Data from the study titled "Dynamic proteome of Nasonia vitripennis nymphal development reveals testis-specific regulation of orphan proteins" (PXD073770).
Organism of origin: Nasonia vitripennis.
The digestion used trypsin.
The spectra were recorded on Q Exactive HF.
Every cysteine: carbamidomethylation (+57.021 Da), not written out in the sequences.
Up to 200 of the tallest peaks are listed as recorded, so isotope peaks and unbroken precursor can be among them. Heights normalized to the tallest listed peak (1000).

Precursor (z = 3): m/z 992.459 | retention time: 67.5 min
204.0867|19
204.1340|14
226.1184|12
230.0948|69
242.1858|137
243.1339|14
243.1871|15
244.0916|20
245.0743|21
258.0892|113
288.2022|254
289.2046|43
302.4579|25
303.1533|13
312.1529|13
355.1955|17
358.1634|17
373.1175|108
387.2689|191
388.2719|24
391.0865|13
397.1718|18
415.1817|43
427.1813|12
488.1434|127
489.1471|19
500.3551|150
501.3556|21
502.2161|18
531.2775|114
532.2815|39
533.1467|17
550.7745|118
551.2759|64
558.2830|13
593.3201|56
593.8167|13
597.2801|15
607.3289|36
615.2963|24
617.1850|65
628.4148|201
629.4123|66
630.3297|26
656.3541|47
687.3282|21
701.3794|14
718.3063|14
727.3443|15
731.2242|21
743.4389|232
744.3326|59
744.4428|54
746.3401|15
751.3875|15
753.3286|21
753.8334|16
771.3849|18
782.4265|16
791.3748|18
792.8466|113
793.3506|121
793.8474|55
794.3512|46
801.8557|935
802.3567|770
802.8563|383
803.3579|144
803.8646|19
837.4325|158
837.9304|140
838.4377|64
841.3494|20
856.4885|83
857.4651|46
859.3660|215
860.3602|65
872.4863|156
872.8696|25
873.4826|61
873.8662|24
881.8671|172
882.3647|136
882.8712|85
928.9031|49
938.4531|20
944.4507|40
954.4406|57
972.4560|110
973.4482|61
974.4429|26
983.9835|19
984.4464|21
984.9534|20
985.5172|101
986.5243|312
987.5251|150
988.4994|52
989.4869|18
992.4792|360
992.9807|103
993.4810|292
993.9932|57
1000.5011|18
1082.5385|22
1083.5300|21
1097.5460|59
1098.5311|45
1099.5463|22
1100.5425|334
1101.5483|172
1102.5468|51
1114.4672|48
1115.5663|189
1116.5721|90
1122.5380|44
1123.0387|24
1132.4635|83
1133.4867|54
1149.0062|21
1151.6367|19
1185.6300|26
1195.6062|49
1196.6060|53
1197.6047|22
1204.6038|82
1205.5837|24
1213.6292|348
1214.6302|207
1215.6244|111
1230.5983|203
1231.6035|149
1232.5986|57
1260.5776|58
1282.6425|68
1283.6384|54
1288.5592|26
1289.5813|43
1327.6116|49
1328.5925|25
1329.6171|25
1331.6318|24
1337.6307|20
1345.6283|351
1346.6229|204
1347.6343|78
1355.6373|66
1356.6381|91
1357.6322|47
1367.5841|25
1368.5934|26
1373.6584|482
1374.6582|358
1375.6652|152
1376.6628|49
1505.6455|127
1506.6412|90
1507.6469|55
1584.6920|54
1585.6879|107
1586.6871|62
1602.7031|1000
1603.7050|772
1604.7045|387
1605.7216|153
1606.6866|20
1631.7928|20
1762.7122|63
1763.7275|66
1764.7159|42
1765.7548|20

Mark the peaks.
| m/z | ion |
|---|---|
| 288.20 | y2 +IR |
| 387.27 | y3 +V |
| 500.36 | y4 +L |
| 628.41 | y5 +Q |
| 743.44 | y6 +D |
| 872.49 | y7 +E |
| 986.52 | y8 +N |
| 1115.57 | y9 +E |
| 558.28 | y9^2 |
| 1230.60 | y10 +D |
| 1345.63 | y11 +D |
| 1505.65 | y12 +C |
| 753.33 | y12^2 |
| 1602.70 | y13 +P |
| 801.86 | y13^2 |
| 1762.71 | y14 +C |
| 881.87 | y14^2 |
| 1367.58 | y23^2 |
| 242.19 | b2 +LK |
| 656.35 | b6 |
| 985.52 | b9 +SLE |
| 1100.54 | b10 +D |
| 550.77 | b10^2 |
| 1213.63 | b11 +L |
| 1373.66 | b12 +C |
| 687.33 | b12^2 |
| 1097.55 | y9-18 |
| 1098.53 | y9-17 |
| 1327.61 | y11-18 |
| 1328.59 | y11-17 |
| 744.33 | y12-18^2 |
| 1584.69 | y13-18 |
| 1585.69 | y13-17 |
| 792.85 | y13-18^2 |
| 793.35 | y13-17^2 |
| 872.87 | y14-18^2 |
| 1082.54 | b10-18 |
| 1195.61 | b11-18 |
| 1196.61 | b11-17 |
| 1355.64 | b12-18 |
| 1356.64 | b12-17 |
| 727.34 | b13-17^2 |
| 1185.63 | a11 |
| 230.09 | int(CP-28) |
| 243.13 | int(LE) |
| 244.09 | int(EN) |
| 245.07 | int(ED) |
| 258.09 | int(CP) |
| 373.12 | int(PCD) |
| 415.18 | int(PTSE) |
| 488.14 | int(PCDD) |
| 502.22 | int(PTSES) |
| 533.15 | int(CPCD) |
| 615.30 | int(PTSESL) |
| 617.19 | int(PCDDE) |
| 731.22 | int(PCDDEN) |
| 243.19 | b2 13C |
| 289.20 | y2 13C |
| 388.27 | y3 13C |
| 489.15 | int(PCDD) 13C |
| 501.36 | y4 13C |
| 551.28 | b10^2 13C |
| 629.41 | y5 13C |
| 744.44 | y6 13C |
| 753.83 | y12^2 13C |
| 793.85 | y13-17^2 13C |
| 794.35 | y13-17^2 13C2 |
| 802.36 | y13^2 13C |
| 802.86 | y13^2 13C2 |
| 803.36 | y13^2 13C3 |
| 873.48 | y7 13C |
| 882.36 | y14^2 13C |
| 882.87 | y14^2 13C2 |
| 987.53 | y8 13C |
| 1101.55 | b10 13C |
| 1102.55 | b10 13C2 |
| 1116.57 | y9 13C |
| 1197.60 | b11-17 13C |
| 1214.63 | b11 13C |
| 1215.62 | b11 13C2 |
| 1231.60 | y10 13C |
| 1232.60 | y10 13C2 |
| 1346.62 | y11 13C |
| 1347.63 | y11 13C2 |
| 1357.63 | b12-17 13C |
| 1374.66 | b12 13C |
| 1375.67 | b12 13C2 |
| 1376.66 | b12 13C3 |
| 1506.64 | y12 13C |
| 1507.65 | y12 13C2 |
| 1586.69 | y13-17 13C |
| 1603.71 | y13 13C |
| 1604.70 | y13 13C2 |
| 1605.72 | y13 13C3 |
| 1763.73 | y14 13C |
| 1764.72 | y14 13C2 |

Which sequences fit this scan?
LKPTSESLEDLCPCDDENEDQLVIR
How sure: 0.99

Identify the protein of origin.
Enhancer of mRNA-decapping protein 4 (A0A7M7QHE3), residues 409 to 433.

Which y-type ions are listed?
y2, y3, y4, y5, y6, y7, y8, y9, y10, y11, y12, y13, y14 and y23.

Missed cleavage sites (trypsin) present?
None were missed.